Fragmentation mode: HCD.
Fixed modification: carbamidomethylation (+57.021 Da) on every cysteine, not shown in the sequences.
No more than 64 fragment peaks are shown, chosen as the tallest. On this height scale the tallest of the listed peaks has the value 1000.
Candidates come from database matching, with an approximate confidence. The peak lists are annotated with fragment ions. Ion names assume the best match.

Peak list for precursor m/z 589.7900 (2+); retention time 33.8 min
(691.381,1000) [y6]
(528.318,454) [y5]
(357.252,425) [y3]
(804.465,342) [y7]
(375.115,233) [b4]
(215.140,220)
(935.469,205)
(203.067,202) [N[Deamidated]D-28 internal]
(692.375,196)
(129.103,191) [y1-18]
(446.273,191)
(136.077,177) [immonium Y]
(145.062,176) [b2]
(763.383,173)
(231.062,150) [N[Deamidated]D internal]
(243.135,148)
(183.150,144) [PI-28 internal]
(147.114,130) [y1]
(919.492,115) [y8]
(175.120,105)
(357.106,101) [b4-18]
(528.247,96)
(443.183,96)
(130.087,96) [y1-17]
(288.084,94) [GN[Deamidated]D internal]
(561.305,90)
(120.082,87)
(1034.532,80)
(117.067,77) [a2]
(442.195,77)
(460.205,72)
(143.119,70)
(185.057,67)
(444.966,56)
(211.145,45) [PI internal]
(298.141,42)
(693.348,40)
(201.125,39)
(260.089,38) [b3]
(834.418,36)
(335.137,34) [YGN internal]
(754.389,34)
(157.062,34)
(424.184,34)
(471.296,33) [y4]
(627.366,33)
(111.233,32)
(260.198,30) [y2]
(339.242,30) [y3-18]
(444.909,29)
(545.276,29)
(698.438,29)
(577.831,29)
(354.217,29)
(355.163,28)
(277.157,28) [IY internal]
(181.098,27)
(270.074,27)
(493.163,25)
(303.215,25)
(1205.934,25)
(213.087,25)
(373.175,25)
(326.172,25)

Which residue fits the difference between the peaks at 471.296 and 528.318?
The interval measures 57.022 and matches glycine (G), residue mass 57.021.

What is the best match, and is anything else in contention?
{"SGN[Deamidated]DIYGNPIK": 0.99}

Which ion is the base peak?
At m/z 691.381: y6, corresponding to the last 6 residues (YGNPIK), charge 1+.

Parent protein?
Metalloproteinase inhibitor 2 (TIMP2, P16035), residues 57 to 67.

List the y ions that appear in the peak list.
y1, y2, y3, y4, y5, y6, y7 and y8.

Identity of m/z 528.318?
The signal at m/z 528.318 is annotated y5: the last 5 residues (GNPIK), charge 1+.